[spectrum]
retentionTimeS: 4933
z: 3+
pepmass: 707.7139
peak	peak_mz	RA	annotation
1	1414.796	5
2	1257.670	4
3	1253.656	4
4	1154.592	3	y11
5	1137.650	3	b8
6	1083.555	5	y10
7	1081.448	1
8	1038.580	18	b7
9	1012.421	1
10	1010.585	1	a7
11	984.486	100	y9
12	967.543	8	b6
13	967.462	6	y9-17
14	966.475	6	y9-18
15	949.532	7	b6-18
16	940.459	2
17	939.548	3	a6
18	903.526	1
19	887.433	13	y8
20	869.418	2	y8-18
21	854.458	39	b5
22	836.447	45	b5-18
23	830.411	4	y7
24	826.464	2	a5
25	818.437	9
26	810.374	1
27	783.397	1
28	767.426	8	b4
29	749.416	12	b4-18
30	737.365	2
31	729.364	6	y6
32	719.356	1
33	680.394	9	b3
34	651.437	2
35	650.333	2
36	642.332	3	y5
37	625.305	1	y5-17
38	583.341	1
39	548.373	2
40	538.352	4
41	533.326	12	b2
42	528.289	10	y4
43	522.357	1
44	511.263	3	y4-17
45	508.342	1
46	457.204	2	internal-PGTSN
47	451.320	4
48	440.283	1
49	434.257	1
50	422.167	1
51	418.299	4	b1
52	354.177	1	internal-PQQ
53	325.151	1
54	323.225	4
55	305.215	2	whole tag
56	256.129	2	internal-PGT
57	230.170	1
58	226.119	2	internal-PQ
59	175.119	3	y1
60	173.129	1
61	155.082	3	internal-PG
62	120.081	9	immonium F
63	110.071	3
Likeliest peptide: (tmtpro)-IDFSSIAVPGTSNPQQR - 0.99
Modified residues: a TMTpro tag on the N-terminus
Precursor error: +0.6 ppm
Cleavages seen: 14 of 16
Source protein: DNA damage inducible 1 homolog 2 (Ddi2, A0A8I5Y0Y2)
Location: 94-110
Observed mass: 2120.120 Da
Stretches of unproven order: P14-Q16

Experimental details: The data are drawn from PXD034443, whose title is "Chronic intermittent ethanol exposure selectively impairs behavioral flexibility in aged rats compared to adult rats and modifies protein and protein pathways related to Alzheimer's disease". This sample is of Rattus norvegicus origin. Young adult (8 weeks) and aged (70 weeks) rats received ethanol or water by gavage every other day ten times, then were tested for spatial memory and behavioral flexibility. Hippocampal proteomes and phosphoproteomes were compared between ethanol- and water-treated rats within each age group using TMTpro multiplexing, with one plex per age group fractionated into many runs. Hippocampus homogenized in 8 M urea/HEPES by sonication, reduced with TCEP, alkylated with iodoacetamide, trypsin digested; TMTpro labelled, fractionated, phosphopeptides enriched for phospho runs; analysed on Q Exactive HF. The sample: material: hippocampus; time: young adult (8 weeks old at start); tmt mix: ethanol gavage and water gavage rats; fraction: 12. Proteins were cut into peptides with trypsin. Note that the instrument was Q Exactive HF.